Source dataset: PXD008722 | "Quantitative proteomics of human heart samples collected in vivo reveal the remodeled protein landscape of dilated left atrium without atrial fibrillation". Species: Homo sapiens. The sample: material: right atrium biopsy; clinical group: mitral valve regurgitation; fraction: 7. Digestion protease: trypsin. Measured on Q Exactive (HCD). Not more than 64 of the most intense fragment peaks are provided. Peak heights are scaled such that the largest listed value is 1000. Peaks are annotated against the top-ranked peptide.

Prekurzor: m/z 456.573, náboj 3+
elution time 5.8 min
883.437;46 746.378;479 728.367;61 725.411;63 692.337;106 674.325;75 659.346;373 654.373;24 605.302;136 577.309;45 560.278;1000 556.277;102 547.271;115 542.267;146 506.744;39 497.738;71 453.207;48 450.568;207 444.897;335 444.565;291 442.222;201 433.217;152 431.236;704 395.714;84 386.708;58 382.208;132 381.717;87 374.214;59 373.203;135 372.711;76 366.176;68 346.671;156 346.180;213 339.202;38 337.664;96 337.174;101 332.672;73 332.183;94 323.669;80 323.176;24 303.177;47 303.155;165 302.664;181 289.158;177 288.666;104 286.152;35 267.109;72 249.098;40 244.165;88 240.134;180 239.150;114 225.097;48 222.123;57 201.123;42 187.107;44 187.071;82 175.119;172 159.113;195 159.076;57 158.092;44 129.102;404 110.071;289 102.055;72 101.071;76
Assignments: 175.119 is y1 +R, 303.177 is y2 +Q, 374.214 is y3 +A, 431.236 is y4 +G, 560.278 is y5 +E, 659.346 is y6 +V, 746.378 is y7 +S, 883.437 is y8 +H, 442.222 is y8 2+, 506.744 is y9 2+ +E, 556.277 is y10 2+ +V, 158.092 is y1-NH3, 286.152 is y2-NH3, 542.267 is y5-H2O, 728.367 is y7-H2O, 433.217 is y8-H2O 2+, 497.738 is y9-H2O 2+, 547.271 is y10-H2O 2+, 239.150 is b2-H2O, 240.134 is b2-NH3, 339.202 is b3-NH3, 605.302 is b5-NH3, 302.664 is b5-H2O 2+, 303.155 is b5-NH3 2+, 692.337 is b6-NH3, 346.180 is b6-H2O 2+, 346.671 is b6-NH3 2+, 395.714 is b7-H2O 2+, 101.071 is a1, 450.568 is precursor-H2O 3+, 159.076 is int. EG-CO, 159.113 is int. SV-CO, 187.071 is int. EG, 187.107 is int. SV, 225.097 is int. HS, 249.098 is int. EH-H2O, 267.109 is int. EH, 366.176 is int. VEH, 453.207 is int. VEHS, 102.055 is immonium E, 110.071 is immonium H
Potential peptides: {"QKVEHSVEGAQR": "very strong"}
PTMs: none; Molecular formula: C56H94N20O20; Calculated mass: 1366.6953 Da; From protein: Junctophilin-2 (JPH2, Q9BR39); Residues: 364-375; Protein's organism: Homo sapiens; Neutral mass: 1366.697 Da